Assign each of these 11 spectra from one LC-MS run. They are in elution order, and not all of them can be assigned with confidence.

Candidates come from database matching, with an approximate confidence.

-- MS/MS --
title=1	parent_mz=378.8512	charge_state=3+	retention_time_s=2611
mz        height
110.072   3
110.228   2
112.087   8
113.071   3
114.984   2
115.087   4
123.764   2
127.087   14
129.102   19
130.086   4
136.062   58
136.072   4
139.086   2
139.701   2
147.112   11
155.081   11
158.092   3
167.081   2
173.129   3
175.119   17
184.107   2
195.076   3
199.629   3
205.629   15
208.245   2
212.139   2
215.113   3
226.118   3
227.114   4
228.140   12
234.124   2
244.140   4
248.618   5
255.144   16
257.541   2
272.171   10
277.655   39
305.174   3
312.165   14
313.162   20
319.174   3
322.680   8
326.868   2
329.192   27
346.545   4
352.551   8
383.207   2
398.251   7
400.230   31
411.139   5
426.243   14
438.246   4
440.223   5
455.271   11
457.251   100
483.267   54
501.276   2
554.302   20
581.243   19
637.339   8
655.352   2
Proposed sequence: SRS[Phospho]LGPGAGPR
Reliability: 98%
Formula: C43H76N17O17P
Explained intensity: 67%
Peak identities: 175.119 y1; 272.171 y2; 329.192 y3; 400.230 y4; 457.251 y5; 554.302 y6; 277.655 y6²⁺; 244.140 b2; 411.139 b3; 581.243 b5; 158.092 y1-NH3; 255.144 y2-NH3; 312.165 y3-NH3; 383.207 y4-NH3; 440.223 y5-NH3; 227.114 b2-NH3; 313.162 b3-H3PO4; 426.243 b4-H3PO4; 483.267 b5-H3PO4; 637.339 b7-H3PO4; 319.174 b7-H3PO4²⁺; 127.087 int. GP-CO; 155.081 int. GP; 226.118 int. PGA; 112.087 immonium R-NH3

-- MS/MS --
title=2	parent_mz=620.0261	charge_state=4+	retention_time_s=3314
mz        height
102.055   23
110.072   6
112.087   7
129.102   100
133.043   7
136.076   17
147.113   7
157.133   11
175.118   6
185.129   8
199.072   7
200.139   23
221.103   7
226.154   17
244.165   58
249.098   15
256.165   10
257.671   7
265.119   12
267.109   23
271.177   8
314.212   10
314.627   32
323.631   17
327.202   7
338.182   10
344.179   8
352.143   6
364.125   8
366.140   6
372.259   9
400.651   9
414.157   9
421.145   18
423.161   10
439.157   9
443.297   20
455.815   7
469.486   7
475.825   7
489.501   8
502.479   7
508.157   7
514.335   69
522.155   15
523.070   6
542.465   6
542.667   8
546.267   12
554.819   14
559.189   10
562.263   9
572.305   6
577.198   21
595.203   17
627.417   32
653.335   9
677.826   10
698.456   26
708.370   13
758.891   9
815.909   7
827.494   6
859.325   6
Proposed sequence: EHDGSS[Phospho]PGNTGKENC[Carbamidomethyl]EALAAKPK
Reliability: 75%
Could also be: EHDGS[Phospho]SPGNTGKENC[Carbamidomethyl]EALAAKPK (confidence 25%)
Peak identities under the best match: 147.113 y1; 244.165 y2; 372.259 y3; 443.297 y4; 514.335 y5; 257.671 y5²⁺; 627.417 y6; 314.212 y6²⁺; 698.456 y7; 827.494 y8; 708.370 y13²⁺; 758.891 y14²⁺; 815.909 y15²⁺; 267.109 b2; 439.157 b4; 129.102 y1-H2O; 226.154 y2-H2O; 249.098 b2-H2O; 364.125 b3-H2O; 421.145 b4-H2O; 102.055 a1; 157.133 int. AL-CO; 185.129 int. AL; 200.139 int. AK; 256.165 int. ALA; 271.177 int. AAK; 327.202 int. ALAA; 110.072 immonium H; 133.043 immonium C(cam)

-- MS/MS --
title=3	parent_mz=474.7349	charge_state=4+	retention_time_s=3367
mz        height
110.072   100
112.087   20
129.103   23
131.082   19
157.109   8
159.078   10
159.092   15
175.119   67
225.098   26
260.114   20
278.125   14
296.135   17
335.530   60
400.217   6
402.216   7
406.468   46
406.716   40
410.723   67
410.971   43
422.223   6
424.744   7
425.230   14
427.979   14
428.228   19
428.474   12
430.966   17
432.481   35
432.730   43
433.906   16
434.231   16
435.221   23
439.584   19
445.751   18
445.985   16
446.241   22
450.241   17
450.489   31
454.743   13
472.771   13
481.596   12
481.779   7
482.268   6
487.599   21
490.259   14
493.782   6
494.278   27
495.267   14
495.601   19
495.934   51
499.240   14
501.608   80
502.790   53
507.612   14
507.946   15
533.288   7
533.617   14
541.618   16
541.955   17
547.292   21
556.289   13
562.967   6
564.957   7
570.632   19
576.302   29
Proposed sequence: ASHWSRS[Phospho]PPRPPRER
Reliability: 70%
Could also be: ASHWS[Phospho]RSPPRPPRER (confidence 20%)
Peak identities under the best match: 175.119 y1; 502.790 y8²⁺; 335.530 y8³⁺; 159.078 b2; 296.135 b3; 157.109 y1-H2O; 445.751 y7-NH3²⁺; 493.782 y8-H2O²⁺; 494.278 y8-NH3²⁺; 278.125 b3-H2O; 131.082 a2; 450.241 parent-H3PO4⁴⁺; 110.072 immonium H; 112.087 immonium R-NH3; 159.092 immonium W; 450.489 parent-H3PO4⁴⁺ isotope

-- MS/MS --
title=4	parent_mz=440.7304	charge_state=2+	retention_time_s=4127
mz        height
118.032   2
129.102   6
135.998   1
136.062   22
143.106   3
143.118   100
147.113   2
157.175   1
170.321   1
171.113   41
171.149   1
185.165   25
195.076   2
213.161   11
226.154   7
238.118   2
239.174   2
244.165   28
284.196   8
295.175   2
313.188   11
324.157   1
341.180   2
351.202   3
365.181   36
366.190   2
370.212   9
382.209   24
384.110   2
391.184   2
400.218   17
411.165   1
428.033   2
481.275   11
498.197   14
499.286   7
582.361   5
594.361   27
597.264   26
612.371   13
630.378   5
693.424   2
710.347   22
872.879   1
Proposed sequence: AVIVSS[Phospho]PK
Reliability: 99%
Formula: C36H66N9O14P
Explained intensity: 66%
Peak identities: 147.113 y1; 244.165 y2; 411.165 y3; 498.197 y4; 597.264 y5; 710.347 y6; 171.113 b2; 284.196 b3; 129.102 y1-H2O; 226.154 y2-H2O; 313.188 y3-H3PO4; 400.218 y4-H3PO4; 499.286 y5-H3PO4; 612.371 y6-H3PO4; 143.118 a2; 185.165 int. VI-CO; 213.161 int. VI

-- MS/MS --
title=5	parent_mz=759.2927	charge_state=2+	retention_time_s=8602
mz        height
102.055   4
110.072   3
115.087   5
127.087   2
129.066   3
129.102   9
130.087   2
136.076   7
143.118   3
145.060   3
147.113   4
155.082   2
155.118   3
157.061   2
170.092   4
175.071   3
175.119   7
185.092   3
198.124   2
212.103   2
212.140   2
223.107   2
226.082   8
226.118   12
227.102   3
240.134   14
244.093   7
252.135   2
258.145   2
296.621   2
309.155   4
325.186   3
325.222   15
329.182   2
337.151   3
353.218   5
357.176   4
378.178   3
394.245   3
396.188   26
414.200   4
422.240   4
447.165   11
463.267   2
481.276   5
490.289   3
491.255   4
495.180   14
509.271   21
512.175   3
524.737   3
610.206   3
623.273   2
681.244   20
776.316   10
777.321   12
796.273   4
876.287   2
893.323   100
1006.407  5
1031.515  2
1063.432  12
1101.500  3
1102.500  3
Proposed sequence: SSS[Phospho]LGIPDADC[Carbamidomethyl]C[Carbamidomethyl]R
Reliability: 95%
Formula: C55H93N18O26PS2
Explained intensity: 45%
Peak identities: 175.119 y1; 495.180 y3; 610.206 y4; 681.244 y5; 796.273 y6; 893.323 y7; 447.165 y7²⁺; 1006.407 y8; 1063.432 y9; 175.071 b2; 512.175 b5; 623.273 y11-H3PO4²⁺; 157.061 b2-H2O; 244.093 b3-H3PO4; 357.176 b4-H3PO4; 414.200 b5-H3PO4

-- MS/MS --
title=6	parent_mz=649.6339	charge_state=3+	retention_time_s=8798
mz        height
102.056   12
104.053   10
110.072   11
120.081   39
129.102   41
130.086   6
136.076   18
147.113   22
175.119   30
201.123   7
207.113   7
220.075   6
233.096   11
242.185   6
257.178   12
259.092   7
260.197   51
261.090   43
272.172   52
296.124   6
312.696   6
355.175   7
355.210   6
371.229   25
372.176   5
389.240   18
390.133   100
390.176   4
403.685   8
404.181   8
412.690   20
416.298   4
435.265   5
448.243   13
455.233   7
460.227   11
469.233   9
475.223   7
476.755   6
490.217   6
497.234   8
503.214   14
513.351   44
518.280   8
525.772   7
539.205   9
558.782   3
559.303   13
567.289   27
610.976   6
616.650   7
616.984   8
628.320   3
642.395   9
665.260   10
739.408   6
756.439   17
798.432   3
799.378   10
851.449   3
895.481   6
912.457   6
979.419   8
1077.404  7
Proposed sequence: KMENPHSLLTMPDT[Phospho]PR
Reliability: 90%
Formula: C79H132N23O28PS2
Explained intensity: 26%
Peak identities: 175.119 y1; 272.172 y2; 665.260 y5; 412.690 b7²⁺; 469.233 b8²⁺; 525.772 b9²⁺; 355.210 y3-H3PO4; 567.289 y5-H3PO4; 799.378 y7-H3PO4; 912.457 y8-H3PO4; 403.685 b7-H2O²⁺; 404.181 b7-NH3²⁺; 460.227 b8-H2O²⁺; 102.056 immonium E; 104.053 immonium M; 110.072 immonium H

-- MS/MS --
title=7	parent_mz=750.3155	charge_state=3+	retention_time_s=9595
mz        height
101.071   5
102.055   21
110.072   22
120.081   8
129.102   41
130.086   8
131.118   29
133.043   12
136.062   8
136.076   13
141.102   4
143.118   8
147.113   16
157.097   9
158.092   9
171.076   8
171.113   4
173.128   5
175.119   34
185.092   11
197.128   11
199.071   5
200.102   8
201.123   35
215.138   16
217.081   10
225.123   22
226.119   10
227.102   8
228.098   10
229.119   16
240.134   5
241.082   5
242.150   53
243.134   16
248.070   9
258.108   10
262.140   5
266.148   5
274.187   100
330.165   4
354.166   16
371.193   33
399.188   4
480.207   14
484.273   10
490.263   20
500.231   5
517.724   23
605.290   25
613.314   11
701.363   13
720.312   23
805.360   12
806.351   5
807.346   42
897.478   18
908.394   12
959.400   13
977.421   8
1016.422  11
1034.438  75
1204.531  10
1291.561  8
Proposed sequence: LQELESC[Carbamidomethyl]SGLGS[Phospho]TSDDTDVR
Reliability: 98%
Formula: C85H142N25O42PS
Explained intensity: 63%
Peak identities: 175.119 y1; 274.187 y2; 490.263 y4; 605.290 y5; 720.312 y6; 807.346 y7; 908.394 y8; 242.150 b2; 371.193 b3; 484.273 b4; 613.314 b5; 158.092 y1-NH3; 977.421 y9-H3PO4; 1034.438 y10-H3PO4; 517.724 y10-H3PO4²⁺; 1204.531 y12-H3PO4; 1291.561 y13-H3PO4; 225.123 b2-NH3; 354.166 b3-NH3; 143.118 int. GL-CO; 171.113 int. GL; 199.071 int. ES-H2O; 215.138 int. EL-CO; 217.081 int. ES; 243.134 int. EL; 248.070 int. SC[Carbamidomethyl]; 258.108 int. QE; 330.165 int. LES; 500.231 int. QELE; 101.071 immonium Q; 102.055 immonium E; 133.043 immonium C(cam)

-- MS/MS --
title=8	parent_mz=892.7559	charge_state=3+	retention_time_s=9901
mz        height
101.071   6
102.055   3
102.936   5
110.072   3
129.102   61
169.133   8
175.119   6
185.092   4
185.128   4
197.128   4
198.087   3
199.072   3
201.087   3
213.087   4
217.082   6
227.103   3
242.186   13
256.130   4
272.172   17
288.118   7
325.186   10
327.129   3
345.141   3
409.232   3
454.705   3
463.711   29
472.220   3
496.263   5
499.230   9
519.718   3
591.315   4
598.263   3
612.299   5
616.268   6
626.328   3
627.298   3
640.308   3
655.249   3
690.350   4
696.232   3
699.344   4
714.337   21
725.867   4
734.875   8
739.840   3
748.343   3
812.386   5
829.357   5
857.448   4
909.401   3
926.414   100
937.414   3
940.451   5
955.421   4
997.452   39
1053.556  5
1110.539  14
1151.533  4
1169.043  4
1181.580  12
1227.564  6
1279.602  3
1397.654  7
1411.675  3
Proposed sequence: LKPSAS[Phospho]FGSPVQSEALAPDSMSHPR
Reliability: 35%
Could also be: LKPSASFGS[Phospho]PVQSEALAPDSMSHPR (confidence 35%); LKPS[Phospho]ASFGSPVQSEALAPDSMSHPR (confidence 25%)
Peak identities under the best match: 175.119 y1; 272.172 y2; 409.232 y3; 496.263 y4; 627.298 y5; 714.337 y6; 829.357 y7; 926.414 y8; 463.711 y8²⁺; 997.452 y9; 499.230 y9²⁺; 1110.539 y10; 1181.580 y11; 1397.654 y13; 242.186 b2; 955.421 b9; 1279.602 b12; 640.308 b12²⁺; 748.343 b14²⁺; 454.705 y8-H2O²⁺; 1169.043 y23-H3PO4²⁺; 857.448 b9-H3PO4; 937.414 b9-H2O; 591.315 b12-H3PO4²⁺; 739.840 b14-NH3²⁺; 734.875 b15-H3PO4²⁺; 169.133 int. PV-CO; 185.092 int. PS; 185.128 int. AL; 197.128 int. PV; 199.072 int. SE-H2O; 201.087 int. EA; 213.087 int. PD; 217.082 int. SE; 256.130 int. PSA; 288.118 int. SEA; 325.186 int. PVQ; 327.129 int. QSE-H2O; 345.141 int. QSE; 612.299 int. PVQSEA; 655.249 int. PDSMSH; 101.071 immonium Q; 102.055 immonium E; 110.072 immonium H

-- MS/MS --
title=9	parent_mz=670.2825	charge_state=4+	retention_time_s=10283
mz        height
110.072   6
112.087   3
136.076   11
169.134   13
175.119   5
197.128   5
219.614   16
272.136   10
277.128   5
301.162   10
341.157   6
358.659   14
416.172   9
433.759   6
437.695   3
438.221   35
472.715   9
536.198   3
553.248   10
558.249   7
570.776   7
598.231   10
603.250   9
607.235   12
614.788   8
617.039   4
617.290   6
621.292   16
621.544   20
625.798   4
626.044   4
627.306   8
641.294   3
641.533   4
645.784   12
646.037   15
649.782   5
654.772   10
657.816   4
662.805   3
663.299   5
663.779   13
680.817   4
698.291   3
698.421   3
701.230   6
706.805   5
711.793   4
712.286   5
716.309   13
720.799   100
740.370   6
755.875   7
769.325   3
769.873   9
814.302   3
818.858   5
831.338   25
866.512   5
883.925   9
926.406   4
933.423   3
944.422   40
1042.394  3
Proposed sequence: RDS[Phospho]FDDRGPSLNPVLDYDHGS[Phospho]R
Reliability: 99%
Formula: C106H162N34O44P2
Explained intensity: 79%
Peak identities: 175.119 y1; 536.198 y4; 1042.394 y8; 272.136 b2; 701.230 b5; 607.235 b10²⁺; 663.779 b11²⁺; 720.799 b12²⁺; 769.325 b13²⁺; 818.858 b14²⁺; 301.162 y3-H3PO4; 438.221 y4-H3PO4; 219.614 y4-H3PO4²⁺; 553.248 y5-H3PO4; 277.128 y5-H3PO4²⁺; 716.309 y6-H3PO4; 358.659 y6-H3PO4²⁺; 831.338 y7-H3PO4; 416.172 y7-H3PO4²⁺; 944.422 y8-H3PO4; 472.715 y8-H3PO4²⁺; 570.776 y10-H3PO4²⁺; 341.157 b3-H3PO4; 603.250 b5-H3PO4; 437.695 b7-H3PO4²⁺; 558.249 b10-H3PO4²⁺; 598.231 b10-H2O²⁺; 614.788 b11-H3PO4²⁺; 654.772 b11-H2O²⁺; 711.793 b12-H2O²⁺; 712.286 b12-NH3²⁺; 769.873 b14-H3PO4²⁺; 883.925 b16-H3PO4²⁺; 645.784 parent-H3PO4⁴⁺; 169.134 int. PV-CO; 197.128 int. PV; 110.072 immonium H; 112.087 immonium R-NH3; 136.076 immonium Y; 646.037 parent-H3PO4⁴⁺ isotope

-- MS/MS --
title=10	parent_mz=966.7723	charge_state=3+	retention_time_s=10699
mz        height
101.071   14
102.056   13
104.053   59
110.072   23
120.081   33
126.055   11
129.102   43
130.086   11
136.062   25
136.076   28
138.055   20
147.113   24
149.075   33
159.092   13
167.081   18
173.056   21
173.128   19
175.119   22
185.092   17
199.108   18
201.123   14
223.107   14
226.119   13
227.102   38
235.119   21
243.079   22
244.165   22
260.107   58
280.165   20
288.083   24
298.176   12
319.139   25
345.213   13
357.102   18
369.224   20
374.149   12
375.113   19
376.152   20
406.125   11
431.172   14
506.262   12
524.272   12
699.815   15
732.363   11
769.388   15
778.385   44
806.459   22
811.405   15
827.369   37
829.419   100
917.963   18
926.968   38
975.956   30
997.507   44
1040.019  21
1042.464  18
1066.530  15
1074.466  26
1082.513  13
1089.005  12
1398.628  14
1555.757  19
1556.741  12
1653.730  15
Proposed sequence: MQNGFGSPEPSLPGTPHS[Phospho]PAPPSGGTWK
Reliability: 90%
Formula: C125H185N34O42PS
Explained intensity: 68%
Peak identities: 147.113 y1; 732.363 y7; 829.419 y8; 997.507 y10; 1398.628 y13; 699.815 y13²⁺; 1653.730 y16; 827.369 y16²⁺; 975.956 y19²⁺; 1089.005 y21²⁺; 260.107 b2; 374.149 b3; 431.172 b4; 129.102 y1-H2O; 130.086 y1-NH3; 811.405 y8-H2O; 1066.530 y11-H3PO4; 1555.757 y16-H3PO4; 778.385 y16-H3PO4²⁺; 926.968 y19-H3PO4²⁺; 1040.019 y21-H3PO4²⁺; 243.079 b2-NH3; 167.081 int. SP-H2O; 173.128 int. SL-CO; 185.092 int. SP; 199.108 int. TP; 201.123 int. SL; 227.102 int. PE; 235.119 int. PH; 280.165 int. PSL-H2O; 298.176 int. PSL; 319.139 int. NGF; 524.272 int. PEPSL; 101.071 immonium Q; 102.056 immonium E; 104.053 immonium M; 110.072 immonium H; 120.081 immonium F; 159.092 immonium W

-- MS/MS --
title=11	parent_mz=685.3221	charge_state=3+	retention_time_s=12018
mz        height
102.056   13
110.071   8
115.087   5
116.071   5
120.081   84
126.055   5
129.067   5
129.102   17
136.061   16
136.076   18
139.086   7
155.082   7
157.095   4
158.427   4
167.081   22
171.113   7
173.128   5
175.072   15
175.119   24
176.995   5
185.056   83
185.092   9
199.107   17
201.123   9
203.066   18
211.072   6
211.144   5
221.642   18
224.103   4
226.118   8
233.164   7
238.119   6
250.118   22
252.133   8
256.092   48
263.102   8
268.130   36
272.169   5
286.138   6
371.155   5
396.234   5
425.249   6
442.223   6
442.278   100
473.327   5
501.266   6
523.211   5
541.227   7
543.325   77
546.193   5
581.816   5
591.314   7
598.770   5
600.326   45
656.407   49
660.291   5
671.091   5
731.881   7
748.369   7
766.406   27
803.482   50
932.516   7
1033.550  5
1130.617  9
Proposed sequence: DSAPSTPTS[Phospho]PTEFLTPGLR
Reliability: 90%
Formula: C86H137N22O34P
Explained intensity: 73%
Peak identities: 175.119 y1; 442.278 y4; 221.642 y4²⁺; 543.325 y5; 272.169 y5²⁺; 656.407 y6; 803.482 y7; 932.516 y8; 1130.617 y10; 748.369 y13²⁺; 203.066 b2; 371.155 b4; 425.249 y4-NH3; 600.326 y11-H3PO4²⁺; 185.056 b2-H2O; 256.092 b3-H2O; 541.227 b6-H2O; 175.072 a2; 155.082 int. PG; 157.095 int. PS-CO; 167.081 int. PS-H2O; 171.113 int. GL; 185.092 int. PS; 199.107 int. TP; 268.130 int. PST-H2O; 286.138 int. PST; 102.056 immonium E; 120.081 immonium F

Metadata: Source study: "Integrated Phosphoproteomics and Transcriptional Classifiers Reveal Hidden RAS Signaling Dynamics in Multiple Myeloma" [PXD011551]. The sample derives from Homo sapiens. Enzymatic digestion was performed using trypsin. Fragmentation: HCD; instrument: Q Exactive Plus.